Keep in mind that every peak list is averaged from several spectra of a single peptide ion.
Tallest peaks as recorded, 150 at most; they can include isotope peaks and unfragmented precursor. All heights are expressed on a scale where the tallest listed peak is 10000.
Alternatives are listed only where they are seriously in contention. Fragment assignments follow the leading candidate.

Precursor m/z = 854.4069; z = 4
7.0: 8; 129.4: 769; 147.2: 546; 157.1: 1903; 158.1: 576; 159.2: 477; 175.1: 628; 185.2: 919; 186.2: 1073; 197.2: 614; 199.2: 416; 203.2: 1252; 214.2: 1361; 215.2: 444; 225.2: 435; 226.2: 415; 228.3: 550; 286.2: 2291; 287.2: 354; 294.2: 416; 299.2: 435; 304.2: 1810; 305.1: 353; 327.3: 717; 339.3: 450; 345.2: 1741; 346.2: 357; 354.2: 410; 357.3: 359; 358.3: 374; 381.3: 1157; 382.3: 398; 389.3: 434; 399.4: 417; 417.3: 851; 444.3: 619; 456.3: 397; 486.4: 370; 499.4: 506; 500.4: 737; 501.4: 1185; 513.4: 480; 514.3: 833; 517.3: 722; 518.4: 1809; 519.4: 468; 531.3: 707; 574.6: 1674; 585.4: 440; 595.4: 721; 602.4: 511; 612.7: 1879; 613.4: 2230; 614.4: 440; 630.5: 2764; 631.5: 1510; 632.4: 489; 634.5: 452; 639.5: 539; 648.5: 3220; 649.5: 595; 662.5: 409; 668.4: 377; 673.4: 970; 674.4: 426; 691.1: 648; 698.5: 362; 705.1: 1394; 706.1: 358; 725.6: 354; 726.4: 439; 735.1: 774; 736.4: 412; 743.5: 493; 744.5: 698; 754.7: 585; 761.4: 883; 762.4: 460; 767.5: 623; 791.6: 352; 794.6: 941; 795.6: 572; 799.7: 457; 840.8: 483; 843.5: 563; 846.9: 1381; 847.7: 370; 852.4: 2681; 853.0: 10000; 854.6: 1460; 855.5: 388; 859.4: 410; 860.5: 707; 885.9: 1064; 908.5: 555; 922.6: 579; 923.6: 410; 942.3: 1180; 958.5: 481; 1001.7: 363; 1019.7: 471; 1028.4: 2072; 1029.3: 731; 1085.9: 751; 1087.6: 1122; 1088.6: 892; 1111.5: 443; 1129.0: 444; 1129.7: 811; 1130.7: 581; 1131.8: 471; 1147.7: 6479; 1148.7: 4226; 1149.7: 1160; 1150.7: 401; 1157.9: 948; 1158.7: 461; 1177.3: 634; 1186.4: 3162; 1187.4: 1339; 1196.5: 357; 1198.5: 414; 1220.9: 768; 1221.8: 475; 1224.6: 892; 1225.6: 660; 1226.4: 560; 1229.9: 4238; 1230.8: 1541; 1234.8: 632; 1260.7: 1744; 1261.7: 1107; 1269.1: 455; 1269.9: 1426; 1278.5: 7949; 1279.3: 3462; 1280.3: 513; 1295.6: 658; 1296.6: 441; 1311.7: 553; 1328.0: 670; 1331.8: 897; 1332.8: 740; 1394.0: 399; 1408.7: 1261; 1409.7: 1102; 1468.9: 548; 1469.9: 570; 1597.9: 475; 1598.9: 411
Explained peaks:
157.1  b2-H2O
175.1  b2
286.2  b3-H2O
294.2  y2
304.2  b3
381.3  y3
382.3  y3 isotope
417.3  b4
500.4  y4-H2O
501.4  y4-NH3
513.4  b5-H2O
514.3  b5-NH3
518.4  y4
519.4  y4 isotope
531.3  b5
574.6  y9^2+
602.4  a6
613.4  y5-H2O or b6-NH3
630.5  b6
631.5  y5
632.4  y5 isotope
735.1  y12^2+
794.6  y6
795.6  y6 isotope
859.4  b8-NH3
922.6  y7
923.6  y7 isotope
942.3  y15^2+
1028.4  y17^2+
1085.9  y18^2+
1129.7  y9-H2O
1147.7  y9
1148.7  y9 isotope
1260.7  y10
1261.7  y10 isotope
1331.8  y11
1332.8  y11 isotope
1468.9  y12
1469.9  y12 isotope
1597.9  y13
1598.9  y13 isotope
Candidates, best first:
- SSEINVM(ox)VPSGGADGDWVEHALPQQYIHSFK 50%
- SSEINVMVPSGGADGDW(ox)VEHALPQQYIHSFK 50%
Positional isomers that this scan does not fully resolve.

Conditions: Biological source: Zea mays. Note that fragmentation was by HCD. The fragment scans are low resolution (about ±0.5 m/z).